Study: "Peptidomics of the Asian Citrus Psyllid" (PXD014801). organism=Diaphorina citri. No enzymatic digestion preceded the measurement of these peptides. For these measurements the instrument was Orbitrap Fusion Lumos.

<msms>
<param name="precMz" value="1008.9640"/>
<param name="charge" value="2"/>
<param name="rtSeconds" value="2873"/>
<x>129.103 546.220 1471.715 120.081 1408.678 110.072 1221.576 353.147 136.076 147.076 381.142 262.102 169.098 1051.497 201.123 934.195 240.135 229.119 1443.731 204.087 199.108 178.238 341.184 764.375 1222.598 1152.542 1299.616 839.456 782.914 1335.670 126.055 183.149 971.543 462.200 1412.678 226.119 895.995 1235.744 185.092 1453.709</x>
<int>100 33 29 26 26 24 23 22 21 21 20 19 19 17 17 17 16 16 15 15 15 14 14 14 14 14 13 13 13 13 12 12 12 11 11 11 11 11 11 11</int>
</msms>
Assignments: 147.076 y1; 262.102 y2; 199.108 b2; 1051.497 b9; 1152.542 b10; 1299.616 b11; 1412.678 b12; 110.072 imm. H; 120.081 imm. F
Peptide matches:
* TPVDSWDHLTFIDLDDQ - 0.90
Modified residues: none
Molecular formula: C90H129N21O32
Error: +1.1 ppm
Bonds covered: 7 of 16
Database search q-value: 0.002
Source protein: Venom dipeptidyl peptidase 4 (LOC103510141, A0A3Q0IYZ3)
Taxon: Diaphorina citri
Precursor neutral mass: 2015.913 Da
Residues the ladder does not order: T1-P2, V3-L9, D13-D15